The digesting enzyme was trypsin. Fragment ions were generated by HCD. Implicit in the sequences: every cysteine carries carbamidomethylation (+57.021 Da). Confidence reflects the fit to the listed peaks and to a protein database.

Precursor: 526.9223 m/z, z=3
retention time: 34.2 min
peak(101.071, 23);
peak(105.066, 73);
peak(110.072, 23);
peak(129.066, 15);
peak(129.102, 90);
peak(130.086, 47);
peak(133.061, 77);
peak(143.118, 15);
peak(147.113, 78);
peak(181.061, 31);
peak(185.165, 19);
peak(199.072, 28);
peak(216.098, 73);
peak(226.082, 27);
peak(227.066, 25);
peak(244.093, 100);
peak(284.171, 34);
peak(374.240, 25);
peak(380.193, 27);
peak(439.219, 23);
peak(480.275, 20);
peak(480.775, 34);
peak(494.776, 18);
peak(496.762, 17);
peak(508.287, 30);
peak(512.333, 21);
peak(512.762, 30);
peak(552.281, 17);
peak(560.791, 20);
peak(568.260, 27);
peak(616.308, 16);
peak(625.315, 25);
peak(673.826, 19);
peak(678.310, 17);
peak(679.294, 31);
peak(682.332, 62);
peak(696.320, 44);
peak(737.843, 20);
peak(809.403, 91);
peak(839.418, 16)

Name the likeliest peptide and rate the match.
SQNEQEAFRN(+0.98)NLK
Confidence: 85%
Other contenders: SQNEQEAFRNN(+0.98)LK [5%]
The site of the modification is ambiguous.

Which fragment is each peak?
147.113 y1 +K | 374.240 y3 +NL | 496.762 y8²⁺ | 560.791 y9²⁺ +Q | 625.315 y10²⁺ +E | 682.332 y11²⁺ +N | 216.098 b2 +SQ | 129.102 y1-H2O | 130.086 y1-NH3 | 552.281 y9-NH3²⁺ | 616.308 y10-H2O²⁺ | 673.826 y11-NH3²⁺ | 737.843 y12-NH3²⁺ | 199.072 b2-NH3 | 101.071 imm. Q

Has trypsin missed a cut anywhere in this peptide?
Cleavage did not occur after R9; the total is 1.

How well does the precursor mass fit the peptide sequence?
Taking 526.9217 as the calculated m/z, the error equals +1.1 ppm.